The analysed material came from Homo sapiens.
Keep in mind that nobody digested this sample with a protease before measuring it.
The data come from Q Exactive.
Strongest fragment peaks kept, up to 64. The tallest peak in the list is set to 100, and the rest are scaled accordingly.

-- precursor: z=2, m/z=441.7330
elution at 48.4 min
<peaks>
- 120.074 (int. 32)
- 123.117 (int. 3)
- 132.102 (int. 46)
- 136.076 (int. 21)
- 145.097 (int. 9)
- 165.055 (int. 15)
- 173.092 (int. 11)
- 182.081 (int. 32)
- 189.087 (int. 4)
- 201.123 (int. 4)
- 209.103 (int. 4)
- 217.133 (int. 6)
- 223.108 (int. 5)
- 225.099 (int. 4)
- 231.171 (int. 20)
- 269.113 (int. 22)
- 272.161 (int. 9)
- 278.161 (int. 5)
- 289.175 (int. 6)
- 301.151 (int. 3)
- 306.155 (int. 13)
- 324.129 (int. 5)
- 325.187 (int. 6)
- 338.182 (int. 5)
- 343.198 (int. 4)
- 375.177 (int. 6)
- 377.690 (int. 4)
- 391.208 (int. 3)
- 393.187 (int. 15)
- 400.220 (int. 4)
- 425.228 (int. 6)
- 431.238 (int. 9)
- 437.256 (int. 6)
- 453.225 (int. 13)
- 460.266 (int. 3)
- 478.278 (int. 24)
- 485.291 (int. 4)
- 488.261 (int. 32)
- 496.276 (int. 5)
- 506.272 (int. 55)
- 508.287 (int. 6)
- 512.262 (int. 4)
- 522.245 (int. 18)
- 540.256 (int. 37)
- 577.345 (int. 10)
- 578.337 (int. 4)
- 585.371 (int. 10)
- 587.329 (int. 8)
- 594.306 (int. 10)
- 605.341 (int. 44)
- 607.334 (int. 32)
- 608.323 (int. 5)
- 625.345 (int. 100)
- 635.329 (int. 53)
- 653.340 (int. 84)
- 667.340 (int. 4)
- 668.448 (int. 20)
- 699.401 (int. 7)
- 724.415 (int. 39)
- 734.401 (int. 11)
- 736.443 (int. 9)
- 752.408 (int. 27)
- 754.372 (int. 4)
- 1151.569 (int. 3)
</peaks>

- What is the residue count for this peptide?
  Peptide length = 9 residues.

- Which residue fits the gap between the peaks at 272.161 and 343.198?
  Observed difference: 71.037. Matching residue: alanine (A). Residue mass: 71.037.

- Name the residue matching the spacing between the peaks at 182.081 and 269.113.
  The peaks are 87.032 apart, matching serine (S) with residue mass 87.032.

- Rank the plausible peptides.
  TAVAGLTSY, firm

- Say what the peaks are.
  136.076,imm Y
145.097,a2
173.092,b2
182.081,y1
269.113,y2
272.161,b3
325.187,b4-H2O
343.198,b4
400.220,b5
Likely also present: FPAHSLVL (2+), giving y1 132.102, y2 231.171, b4 453.225, b5 540.256, b6 653.340, b7 752.408